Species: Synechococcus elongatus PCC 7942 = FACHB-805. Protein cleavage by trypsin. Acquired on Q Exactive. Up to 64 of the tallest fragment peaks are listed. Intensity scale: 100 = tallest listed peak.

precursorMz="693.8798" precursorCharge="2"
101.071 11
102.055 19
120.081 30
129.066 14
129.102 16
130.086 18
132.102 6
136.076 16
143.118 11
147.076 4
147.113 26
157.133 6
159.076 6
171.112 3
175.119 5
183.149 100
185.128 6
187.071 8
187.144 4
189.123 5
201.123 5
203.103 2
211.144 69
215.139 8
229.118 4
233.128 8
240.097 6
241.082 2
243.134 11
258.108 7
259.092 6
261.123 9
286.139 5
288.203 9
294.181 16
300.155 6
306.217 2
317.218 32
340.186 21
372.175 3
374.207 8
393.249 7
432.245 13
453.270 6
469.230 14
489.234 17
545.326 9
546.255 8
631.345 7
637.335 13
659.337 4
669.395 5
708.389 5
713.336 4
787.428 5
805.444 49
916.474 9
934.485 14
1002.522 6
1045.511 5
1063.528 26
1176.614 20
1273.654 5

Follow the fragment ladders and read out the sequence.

Given a precursor m/z of 693.8798 and a charge of 2+, the neutral mass equals 1385.745 Da.

Beginning at water plus a proton (19.018), read the y ions from the C-terminus:
y1 147.113: +128.095 = K
y3 317.218: +170.105 = possibly A + V, or G + L/I (order not shown)
y4 432.245: +115.027 = D
y5 545.326: +113.081 = L/I
y6 708.389: +163.063 = Y
y7 805.444: +97.055 = P
y8 934.485: +129.041 = E
y9 1063.528: +129.043 = E
y10 1176.614: +113.086 = L/I
y11 1273.654: +97.040 = P
From the end of the y ladder to the whole peptide (MH+): 113.10 = L/I

b fragments, read from the N-terminus, starting with one proton (1.007):
b2 211.144: +210.137 = possibly L/I + P (order not shown)
b4 453.270: +242.126 = possibly E + L/I, or K + N (order not shown)

Reading, N- to C-terminus: LPLEEPYLD<170.105>K (unresolved stretches are given as masses). Read L as L or I.

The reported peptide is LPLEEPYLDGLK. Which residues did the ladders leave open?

170.105: GL, 170.106 by calculation
Its calculated mass is 1385.744 Da, and the precursor gives 1385.745.

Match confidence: almost certain, 99%
Annotation:
102.055	imm(E)
129.102	y1-H2O
130.086	y1-NH3
136.076	imm(Y)
143.118	int GL-CO
147.113	y1
171.112	int GL
183.149	a2
201.123	int LD-CO
211.144	b2
215.139	int LE-CO
229.118	int LD
233.128	int PY-CO
241.082	int EE-H2O
243.134	int LE
259.092	int EE
261.123	int PY
286.139	int LDG
306.217	b3-H2O
317.218	y3
340.186	int PLE
372.175	int LEE
374.207	int PYL
432.245	y4
453.270	b4
469.230	int PLEE
489.234	int PYLD
545.326	y5
546.255	int PYLDG
637.335	y11²⁺
659.337	int PYLDGL
708.389	y6
787.428	y7-H2O
805.444	y7
916.474	y8-H2O
934.485	y8
1045.511	y9-H2O
1063.528	y9
1176.614	y10
1273.654	y11